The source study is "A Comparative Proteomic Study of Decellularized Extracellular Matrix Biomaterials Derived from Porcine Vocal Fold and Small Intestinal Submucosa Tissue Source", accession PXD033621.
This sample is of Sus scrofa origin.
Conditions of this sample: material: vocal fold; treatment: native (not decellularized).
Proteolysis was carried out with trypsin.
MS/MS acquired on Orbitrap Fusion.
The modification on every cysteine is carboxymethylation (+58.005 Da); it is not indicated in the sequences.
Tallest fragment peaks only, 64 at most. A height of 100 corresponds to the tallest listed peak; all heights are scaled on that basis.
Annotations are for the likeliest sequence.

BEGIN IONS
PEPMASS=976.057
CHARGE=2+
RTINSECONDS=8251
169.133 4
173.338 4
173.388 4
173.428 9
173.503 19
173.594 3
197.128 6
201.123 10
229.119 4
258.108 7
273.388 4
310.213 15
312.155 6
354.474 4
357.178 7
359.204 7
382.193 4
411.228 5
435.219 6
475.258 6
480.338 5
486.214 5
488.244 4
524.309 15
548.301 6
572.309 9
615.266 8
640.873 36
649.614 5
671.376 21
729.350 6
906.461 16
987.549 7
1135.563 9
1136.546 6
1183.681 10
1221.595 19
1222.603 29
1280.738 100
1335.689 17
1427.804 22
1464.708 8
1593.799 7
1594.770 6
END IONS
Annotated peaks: 169.133: internal-PV-CO; 197.128: internal-PV; 310.213: internal-PVL; 312.155: b3; 359.204: y3; 411.228: b4; 524.309: b5; 640.873: y12²⁺; 671.376: b6; 1183.681: y11; 1280.738: y12; 1427.804: y13
Leading candidate: VDPVLFPPVPLFTAVPSR 90%
Monoisotopic mass: 1950.0979 Da
Bond coverage: 6 of 17
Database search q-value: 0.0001
Precursor neutral mass: 1950.099 Da